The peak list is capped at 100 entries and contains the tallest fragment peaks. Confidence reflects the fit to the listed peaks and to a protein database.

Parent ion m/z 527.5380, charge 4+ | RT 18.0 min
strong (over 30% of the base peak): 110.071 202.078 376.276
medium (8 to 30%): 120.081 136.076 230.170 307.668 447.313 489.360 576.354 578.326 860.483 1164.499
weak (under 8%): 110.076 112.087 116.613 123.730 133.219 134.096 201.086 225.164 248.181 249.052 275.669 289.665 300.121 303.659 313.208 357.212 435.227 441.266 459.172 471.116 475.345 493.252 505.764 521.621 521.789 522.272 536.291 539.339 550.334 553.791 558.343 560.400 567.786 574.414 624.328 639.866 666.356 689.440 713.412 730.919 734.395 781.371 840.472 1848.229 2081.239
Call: (+229.16)-M(+15.99)QHINQHLFHEAK(+229.16) 99%
PTMs: a TMT 6/10/11-plex tag on the N-terminus, oxidation on M1 and a TMT 6/10/11-plex tag on K13 | Monoisotopic mass: 2106.1199 Da | Mass error: +1.4 ppm | From protein: Lipid A biosynthesis acyltransferase (EU348_07570, A0A411DL36) | Position in protein: 90-102 | Neutral mass: 2106.123 Da | Order taken from the database: M1-N5, Q6-H7
Fragment assignments:
imm. H 110.071
y1 376.276
whole tag 230.170
y3 576.354
y2 447.313
imm. F 120.081
b3-CH4SO 578.326
y5 860.483
y4 713.412
y3-H2O 558.343
b2-CH4SO 441.266
y4^2 357.212
b7^2 567.786
b8^2 624.328
b5^2 435.227
internal QHIN 493.252

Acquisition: The sample under study is from Chryseobacterium sp. P567. Experimental condition: strain: WX1; material: cells; time: 24 h; medium: doxycycline degradation medium. Digestion enzyme: trypsin. Instrument and fragmentation method: Orbitrap Exploris 480, HCD.